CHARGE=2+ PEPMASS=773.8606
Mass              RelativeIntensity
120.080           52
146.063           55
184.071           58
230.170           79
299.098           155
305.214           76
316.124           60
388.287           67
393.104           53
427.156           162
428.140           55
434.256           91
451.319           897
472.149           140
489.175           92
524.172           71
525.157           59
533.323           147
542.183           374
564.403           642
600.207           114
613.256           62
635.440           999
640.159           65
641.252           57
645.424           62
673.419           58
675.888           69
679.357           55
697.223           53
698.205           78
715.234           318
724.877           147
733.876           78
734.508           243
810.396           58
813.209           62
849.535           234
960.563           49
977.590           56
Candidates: {"[Acetyl]-MNS[Phospho]DQDVALK[TMTpro]": "firm"}
Chemical formula: C55[13C]7H105N14[15N]2O25PS; Calculated monoisotopic mass: 1545.7071 Da; Precursor error: -0.3 ppm; Matched intensity: 64%; Bonds covered: 6 of 9; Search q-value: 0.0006; Protein: USP6 N-terminal-like protein (USP6NL, Q92738); Residues: 1-10; Measured neutral mass: 1545.707 Da
Fragment ions: {"451.319": "y1", "564.403": "y2", "635.440": "y3", "734.508": "y4", "849.535": "y5", "977.590": "y6", "813.209": "b6", "960.563": "y6-NH3", "472.149": "b4-H3PO4", "600.207": "b5-H3PO4", "715.234": "b6-H3PO4", "146.063": "a1", "724.877": "p-H3PO4++", "305.214": "whole tag"}

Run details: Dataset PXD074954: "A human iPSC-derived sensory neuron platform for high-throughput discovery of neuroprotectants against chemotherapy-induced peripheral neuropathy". The sample material stems from Homo sapiens. Recorded for this sample: run type: fraction series; extract: Fe-NTA phosphopeptide enrichment; fraction: 7. Digest: trypsin. The instrument was Orbitrap Ascend, and the fragmentation method was HCD.